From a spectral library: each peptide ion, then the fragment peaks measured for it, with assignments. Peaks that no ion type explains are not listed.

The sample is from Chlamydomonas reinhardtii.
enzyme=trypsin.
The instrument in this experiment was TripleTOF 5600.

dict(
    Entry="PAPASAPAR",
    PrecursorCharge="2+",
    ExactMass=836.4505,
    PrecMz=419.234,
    peakList=[(169.095, 176, "b2"), (175.116, 71, "y1"), (326.181, 141, "y3-NH3"), (335.185, 670, "y7++"), (343.205, 106, "y3"), (370.707, 71, "y8++"), (414.253, 35, "y4"), (501.279, 494, "y5"), (572.319, 353, "y6"), (669.368, 999, "y7"), (740.412, 176, "y8")]
)
Conf.: 99%